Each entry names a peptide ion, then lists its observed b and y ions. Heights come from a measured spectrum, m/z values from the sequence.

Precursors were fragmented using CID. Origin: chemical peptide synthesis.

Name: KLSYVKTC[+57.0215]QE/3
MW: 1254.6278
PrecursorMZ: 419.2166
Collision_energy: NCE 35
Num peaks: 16
148.06 14 y1
276.12 4 y2
296.18 22 b5 2+
333.15 4 y5 2+
360.23 10 b6 2+
382.68 2 y6 2+
410.75 6 b7 2+
436.15 1 y3
490.77 22 b8 2+
492.28 51 b4
507.73 7 y8 2+
537.20 8 y4
554.79 100 b9 2+
564.27 7 y9 2+
591.35 27 b5
665.29 10 y5

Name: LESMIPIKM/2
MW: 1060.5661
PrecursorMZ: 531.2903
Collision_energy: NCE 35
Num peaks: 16
243.13 33 b2
278.15 16 y2
330.17 7 b3
391.24 2 y3
410.23 1 y7 2+
456.76 2 b8 2+
461.21 8 b4
488.29 100 y4
574.29 36 b5
601.37 13 y5
671.34 4 b6
732.41 6 y6
784.43 17 b7
819.45 92 y7
912.52 9 b8
948.49 4 y8

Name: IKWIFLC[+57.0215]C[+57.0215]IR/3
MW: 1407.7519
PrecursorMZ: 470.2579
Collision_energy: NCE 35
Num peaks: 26
175.12 6 y1
214.64 3 b3 2+
224.62 3 y3 2+
242.19 20 b2
271.18 2 b4 2+
288.20 10 y2
304.64 31 y4 2+
344.71 8 b5 2+
361.18 45 y5 2+
401.25 22 b6 2+
428.27 10 b3
434.71 81 y6 2+
448.23 74 y3
481.27 6 b7 2+
491.25 5 y7 2+
541.35 35 b4
561.29 3 b8 2+
584.29 63 y8 2+
608.26 100 y4
617.83 5 b9 2+
648.34 47 y9 2+
688.42 33 b5
721.35 33 y5
801.50 11 b6
868.42 8 y6
961.53 1 b7

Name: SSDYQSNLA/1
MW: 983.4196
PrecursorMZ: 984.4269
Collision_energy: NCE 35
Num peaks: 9
404.21 1 y4
453.16 3 b4
532.27 2 y5
581.22 9 b5
668.25 4 b6
695.34 3 y6
782.30 10 b7
810.36 2 y7
895.38 100 b8

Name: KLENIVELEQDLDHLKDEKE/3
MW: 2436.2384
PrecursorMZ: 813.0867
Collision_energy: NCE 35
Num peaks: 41
276.16 9 y2
371.23 5 b3
405.20 20 y3
449.74 32 y7 2+
470.28 5 b8 2+
485.27 7 b4
520.22 34 y4
563.79 14 y9 2+
598.36 11 b5
598.83 7 b10 2+
621.30 2 y10 2+
648.32 18 y5
656.34 2 b11 2+
685.33 14 y11 2+
697.42 20 b6
712.89 9 b12 2+
749.85 14 y12 2+
761.40 16 y6
770.40 23 b13 2+
826.47 7 b7
838.93 14 b14 2+
870.92 7 y14 2+
895.47 27 b15 2+
898.46 16 y7
920.45 41 y15 2+
939.55 14 b8
959.52 98 b16 2+
976.99 9 y16 2+
1013.49 9 y8
1017.03 100 b17 2+
1034.02 30 y17 2+
1068.59 16 b9
1081.55 39 b18 2+
1098.54 66 y18 2+
1126.57 5 y9
1145.60 23 b19 2+
1155.08 48 y19 2+
1241.60 5 y10
1311.68 14 b11
1498.70 2 y12
1539.79 16 b13

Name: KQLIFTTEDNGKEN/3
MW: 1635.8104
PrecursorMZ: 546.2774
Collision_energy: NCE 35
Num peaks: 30
262.10 6 y2
281.14 3 y5 2+
338.65 9 y6 2+
366.23 9 b6 2+
370.24 9 b3
390.20 6 y3
403.17 16 y7 2+
416.75 6 b7 2+
447.22 47 y4
453.69 28 y8 2+
481.27 28 b8 2+
483.33 53 b4
504.22 19 y9 2+
538.78 12 b9 2+
561.26 34 y5
577.75 44 y10 2+
595.81 25 b10 2+
624.32 6 b11 2+
630.40 31 b5
634.29 12 y11 2+
676.29 69 y6
688.36 44 b12 2+
690.84 6 y12 2+
731.45 28 b6
752.89 100 b13 2+
754.86 9 y13 2+
805.33 22 y7
832.49 19 b7
906.38 6 y8
961.54 9 b8

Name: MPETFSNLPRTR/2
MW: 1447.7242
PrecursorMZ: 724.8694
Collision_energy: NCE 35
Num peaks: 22
276.17 9 y2
358.14 21 b3
422.24 9 y7 2+
459.19 9 b4
495.78 12 y8 2+
529.32 42 y4
546.30 100 y9 2+
606.26 6 b5
610.82 61 y10 2+
637.81 9 b11 2+
642.40 27 y5
659.35 82 y11 2+
693.29 97 b6
756.45 9 y6
807.33 6 b7
843.48 18 y7
920.42 15 b8
990.55 9 y8
1091.60 12 y9
1173.57 9 b10
1220.64 6 y10
1274.62 18 b11

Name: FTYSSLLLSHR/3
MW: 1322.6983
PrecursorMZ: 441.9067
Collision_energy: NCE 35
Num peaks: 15
175.12 2 y1
249.12 19 b2
256.65 3 y4 2+
312.18 2 y2
313.19 3 y5 2+
399.21 12 y3
412.19 1 b3
413.25 5 y7 2+
456.77 10 y8 2+
512.29 9 y4
538.30 100 y9 2+
588.82 36 y10 2+
625.38 2 y5
699.33 2 b6
812.42 1 b7

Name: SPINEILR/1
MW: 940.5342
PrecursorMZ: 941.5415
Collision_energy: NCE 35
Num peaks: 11
288.20 4 y2
298.18 11 b3
401.29 65 y3
412.22 16 b4
530.33 22 y4
541.26 92 b5
644.37 30 y5
654.35 74 b6
757.46 100 y6
767.43 32 b7
854.51 21 y7

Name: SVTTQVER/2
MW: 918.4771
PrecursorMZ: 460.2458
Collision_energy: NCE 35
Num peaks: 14
175.12 8 y1
187.11 29 b2
288.16 8 b3
304.16 8 y2
316.67 1 y5 2+
367.20 25 y6 2+
389.20 5 b4
403.23 16 y3
517.26 5 b5
531.29 12 y4
616.33 5 b6
632.34 17 y5
733.38 100 y6
745.37 4 b7

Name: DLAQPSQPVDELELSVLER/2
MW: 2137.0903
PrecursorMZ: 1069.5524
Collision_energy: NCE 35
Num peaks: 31
417.25 5 y3
428.21 6 b4
516.31 4 y4
603.35 13 y5
612.30 2 b6
716.43 8 y6
740.36 13 b7
763.91 1 y13 2+
845.47 7 y7
855.95 100 y15 2+
919.98 24 y16 2+
936.48 3 b9
955.50 6 y17 2+
958.56 5 y8
1012.04 2 y18 2+
1051.51 3 b10
1087.60 6 y9
1180.55 2 b11
1202.63 9 y10
1293.63 3 b12
1301.69 1 y11
1398.75 68 y12
1422.67 4 b13
1526.81 4 y13
1535.76 7 b14
1613.84 2 y14
1622.79 2 b15
1710.89 50 y15
1721.86 2 b16
1834.94 1 b17
1963.99 2 b18